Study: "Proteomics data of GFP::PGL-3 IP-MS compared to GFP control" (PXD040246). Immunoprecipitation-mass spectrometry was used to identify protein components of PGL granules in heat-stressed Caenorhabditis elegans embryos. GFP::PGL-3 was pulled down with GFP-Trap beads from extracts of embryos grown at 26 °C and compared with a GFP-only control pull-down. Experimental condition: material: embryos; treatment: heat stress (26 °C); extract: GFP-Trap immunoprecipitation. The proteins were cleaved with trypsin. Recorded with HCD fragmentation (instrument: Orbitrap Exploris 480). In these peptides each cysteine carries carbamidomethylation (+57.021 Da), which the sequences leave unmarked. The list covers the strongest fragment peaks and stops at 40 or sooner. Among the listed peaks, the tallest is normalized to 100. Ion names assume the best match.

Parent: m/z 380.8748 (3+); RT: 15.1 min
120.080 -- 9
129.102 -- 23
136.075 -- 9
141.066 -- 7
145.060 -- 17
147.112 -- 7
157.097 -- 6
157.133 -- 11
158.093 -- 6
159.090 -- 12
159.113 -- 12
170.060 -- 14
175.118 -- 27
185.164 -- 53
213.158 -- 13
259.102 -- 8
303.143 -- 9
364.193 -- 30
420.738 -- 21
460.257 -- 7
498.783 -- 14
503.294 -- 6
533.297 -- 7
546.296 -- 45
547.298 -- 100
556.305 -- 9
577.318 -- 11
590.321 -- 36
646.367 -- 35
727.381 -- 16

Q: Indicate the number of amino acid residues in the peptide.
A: Peptide length = 11 residues.

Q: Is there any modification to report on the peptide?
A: No, none to report.

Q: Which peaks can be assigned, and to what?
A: 175.118 = y(1) | 503.294 = y(4) | 590.321 = y(5) | 727.381 = y(6) | 364.193 = y(6)^2 | 420.738 = y(7)^2 | 498.783 = y(9)^2 | 145.060 = b(2) | 158.093 = y(1)-NH3 | 533.297 = y(10)-H2O^2

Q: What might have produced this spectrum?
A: GSGVLHSSQIR
Conf.: high, 99%